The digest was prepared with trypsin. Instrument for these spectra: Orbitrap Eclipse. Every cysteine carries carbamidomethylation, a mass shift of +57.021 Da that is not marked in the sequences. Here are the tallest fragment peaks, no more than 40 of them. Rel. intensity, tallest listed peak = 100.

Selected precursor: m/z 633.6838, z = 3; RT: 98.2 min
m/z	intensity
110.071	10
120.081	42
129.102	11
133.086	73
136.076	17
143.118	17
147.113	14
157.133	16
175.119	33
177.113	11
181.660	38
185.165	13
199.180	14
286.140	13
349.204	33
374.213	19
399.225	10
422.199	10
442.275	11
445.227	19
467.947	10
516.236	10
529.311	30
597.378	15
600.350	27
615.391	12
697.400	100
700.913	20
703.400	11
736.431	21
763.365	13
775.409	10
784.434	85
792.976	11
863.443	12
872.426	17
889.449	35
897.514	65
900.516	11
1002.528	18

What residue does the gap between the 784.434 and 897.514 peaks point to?
Subtraction gives 113.080, which matches the residue mass of leucine or isoleucine (L/I) (113.084).

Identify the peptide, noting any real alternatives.
ILM[Oxidation]LSSNNILSPASGRPL
Probability correct: 99%

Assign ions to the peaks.
mz,ion
442.275,y4
529.311,y5 +S
600.350,y6 +A
697.400,y7 +P
349.204,y7²⁺
784.434,y8 +S
897.514,y9 +L
374.213,b3 +ILM[Oxidation]
775.409,b7
889.449,b8 +N
1002.528,b9 +I
872.426,b8-NH3
199.180,a2

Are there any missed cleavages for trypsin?
No, none.

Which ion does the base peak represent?
That's y7 at m/z 697.400, in other words the last 7 residues (PASGRPL), charge 1+.

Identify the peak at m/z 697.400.
The peak at m/z 697.400 is assigned to y7, which represents the last 7 residues (PASGRPL), charge 1+.